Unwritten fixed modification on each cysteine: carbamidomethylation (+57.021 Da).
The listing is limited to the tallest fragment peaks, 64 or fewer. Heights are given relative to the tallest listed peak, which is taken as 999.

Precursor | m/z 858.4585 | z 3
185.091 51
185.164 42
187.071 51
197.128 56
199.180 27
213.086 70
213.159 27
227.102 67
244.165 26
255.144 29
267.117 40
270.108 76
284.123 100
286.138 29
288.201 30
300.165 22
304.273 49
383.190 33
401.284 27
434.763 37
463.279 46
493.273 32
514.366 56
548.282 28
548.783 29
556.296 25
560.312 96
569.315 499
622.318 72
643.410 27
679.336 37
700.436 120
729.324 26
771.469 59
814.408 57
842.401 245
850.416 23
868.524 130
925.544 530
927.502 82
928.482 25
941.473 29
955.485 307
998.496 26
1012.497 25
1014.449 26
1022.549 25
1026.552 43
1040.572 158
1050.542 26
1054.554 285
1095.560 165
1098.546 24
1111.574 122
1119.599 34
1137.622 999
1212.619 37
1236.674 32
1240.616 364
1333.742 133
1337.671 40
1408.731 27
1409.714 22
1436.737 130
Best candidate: LIEHEGYLVGEPVPDGPAGELLLR
Estimated confidence: very high, 99%
Could also be: none
Mods: none | Backbone bonds with an ion: 19 of 23 | From protein: DNA replication licensing factor MCM6 (TGGT1_219860, S7V1T5) | Order not shown by the fragments: L1-H4, L23-R24
Annotation:
185.091,internal PD-CO
185.164,internal LV-CO
187.071,internal EG
197.128,internal PV
199.180,a(2)
213.086,internal PD
213.159,internal LV
227.102,internal EP
270.108,internal PDG
284.123,internal GEP
286.138,internal VGE
288.201,y(2)
383.190,internal VGEP
401.284,y(3)
434.763,y(8)++
463.279,y(9)++
493.273,b(4)
514.366,y(4)
556.296,b(10)++
560.312,y(11)-H2O++
569.315,y(11)++
622.318,b(5)
643.410,y(5)
679.336,b(6)
700.436,y(6)
771.469,y(7)
814.408,a(7)
842.401,b(7)
868.524,y(8)
925.544,y(9)
955.485,b(8)
1022.549,y(10)-H2O
1026.552,a(9)
1040.572,y(10)
1054.554,b(9)
1111.574,b(10)
1137.622,y(11)
1212.619,a(11)
1240.616,b(11)
1333.742,y(13)
1337.671,b(12)
1436.737,b(13)

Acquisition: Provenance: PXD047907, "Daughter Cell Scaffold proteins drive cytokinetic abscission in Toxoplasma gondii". The sample under study is from Toxoplasma gondii GT1. The study characterises Daughter Cell Scaffold proteins (DCS1, DCS2, PP2A-B2/DCS3) needed for cytokinetic abscission in Toxoplasma gondii tachyzoites. HA-tagged auxin-degradable strains and the parental Tir1 strain were used in anti-HA co-immunoprecipitations, with input and bound fractions analysed by mass spectrometry to find interacting partners. Experimental condition: material: tachyzoites. Digest: trypsin. Tandem mass spectra were obtained on Q Exactive.